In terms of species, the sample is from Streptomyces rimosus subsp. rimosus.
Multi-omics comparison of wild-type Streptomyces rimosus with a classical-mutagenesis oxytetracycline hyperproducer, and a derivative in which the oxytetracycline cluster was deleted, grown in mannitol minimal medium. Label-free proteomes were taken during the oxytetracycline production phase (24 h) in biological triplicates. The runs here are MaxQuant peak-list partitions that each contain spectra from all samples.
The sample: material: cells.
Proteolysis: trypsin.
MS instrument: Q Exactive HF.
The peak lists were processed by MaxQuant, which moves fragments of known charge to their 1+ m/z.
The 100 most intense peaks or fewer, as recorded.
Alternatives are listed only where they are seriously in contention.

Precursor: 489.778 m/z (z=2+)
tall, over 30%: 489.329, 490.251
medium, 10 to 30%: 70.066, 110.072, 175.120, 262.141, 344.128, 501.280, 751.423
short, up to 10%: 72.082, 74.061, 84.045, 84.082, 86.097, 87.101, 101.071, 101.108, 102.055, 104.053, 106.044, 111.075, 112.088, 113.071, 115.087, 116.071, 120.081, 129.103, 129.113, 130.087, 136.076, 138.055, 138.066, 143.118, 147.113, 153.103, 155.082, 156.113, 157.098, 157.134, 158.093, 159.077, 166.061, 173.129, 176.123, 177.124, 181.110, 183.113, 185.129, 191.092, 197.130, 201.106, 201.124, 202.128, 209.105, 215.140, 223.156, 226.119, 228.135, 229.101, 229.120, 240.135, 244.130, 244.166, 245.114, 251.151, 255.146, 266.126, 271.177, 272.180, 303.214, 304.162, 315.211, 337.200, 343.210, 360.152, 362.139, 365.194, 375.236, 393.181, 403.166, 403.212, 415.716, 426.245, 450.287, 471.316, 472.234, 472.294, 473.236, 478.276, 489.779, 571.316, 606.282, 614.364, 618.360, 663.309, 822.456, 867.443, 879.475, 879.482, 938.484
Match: VGAHLGTAPR
Estimated confidence: 0.99
PTMs: none | Elemental formula: C42H71N15O12 | Monoisotopic mass: 977.5407 Da | Bond coverage: 7 of 9 | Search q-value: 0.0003 | Order not fixed by the main ion series: G6-T7, A8-P9
Fragment ions: 70.066 imm(P), 72.082 imm(V), 74.061 imm(T), 86.097 imm(L/I), 87.101 imm(L/I) isotope, 110.072 imm(H), 111.075 imm(H) isotope, 112.088 imm(R-NH3), 129.103 a2+, 129.113 imm(R), 157.098 b2+, 158.093 y1-NH3+, 159.077 internal GT, 175.120 y1+, 176.123 y1+ isotope, 181.110 internal AH-CO, 209.105 internal AH, 223.156 internal HL-CO, 228.135 b3+, 251.151 internal HL, 255.146 y2-NH3+, 266.126 internal GAH, 337.200 a4+, 343.210 y3+, 365.194 b4+, 426.245 y4-H2O+, 450.287 a5+, 478.276 b5+, 489.779 prec++, 501.280 y5+, 614.364 y6+, 751.423 y7+, 822.456 y8+, 879.482 y9+